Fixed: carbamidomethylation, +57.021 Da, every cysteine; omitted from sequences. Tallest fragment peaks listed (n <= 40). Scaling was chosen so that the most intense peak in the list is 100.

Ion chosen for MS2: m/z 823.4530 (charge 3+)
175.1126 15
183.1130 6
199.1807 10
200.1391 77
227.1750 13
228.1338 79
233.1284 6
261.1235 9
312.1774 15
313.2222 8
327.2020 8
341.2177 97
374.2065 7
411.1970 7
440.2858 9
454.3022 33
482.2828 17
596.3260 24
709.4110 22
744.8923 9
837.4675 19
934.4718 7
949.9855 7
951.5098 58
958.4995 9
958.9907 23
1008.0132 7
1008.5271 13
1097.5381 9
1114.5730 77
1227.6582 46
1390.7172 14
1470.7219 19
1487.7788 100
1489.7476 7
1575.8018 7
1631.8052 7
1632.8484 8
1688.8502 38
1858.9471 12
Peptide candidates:
1. NILLVGGLGGSPYLYNQLNGLHR | 99%
Elemental formula: C112H178N32O31; Mass error: +1.5 ppm; Explained intensity: 85%; Backbone bonds with an ion: 16 of 22; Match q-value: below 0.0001; Neutral mass: 2467.337 Da; Residues whose order the peaks leave open: N1-I2, G7-L8, G9-S11, G20-L21, H22-R23
What each peak is: internal IL-CO at 199.1807 | a2+ at 200.1391 | internal IL at 227.1750 | b2+ at 228.1338 | y4-NH3++ at 233.1284 | internal PY at 261.1235 | y2+ at 312.1774 | a3+ at 313.2222 | internal LVGG at 327.2020 | b3+ at 341.2177 | internal PYL at 374.2065 | b4+ at 454.3022 | y4+ at 482.2828 | y5+ at 596.3260 | y6+ at 709.4110 | y7+ at 837.4675 | y18-NH3++ at 949.9855 | y8+ at 951.5098 | y18++ at 958.4995 | y9-NH3+ at 1097.5381 | y9+ at 1114.5730 | y10+ at 1227.6582 | y11+ at 1390.7172 | y12+ at 1487.7788 | y15+ at 1688.8502 | y17+ at 1858.9471

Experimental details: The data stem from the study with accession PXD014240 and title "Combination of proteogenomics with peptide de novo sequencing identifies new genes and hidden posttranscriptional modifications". Taxonomy: Sordaria macrospora. The sample: strain: R19027 (wild type); genotype: wild type; genome: PRJNA391581; material: mycelium; time: 7 days; medium: BMM liquid medium; method: trypsin digestion, pH 8. Digestion of the proteins employed trypsin.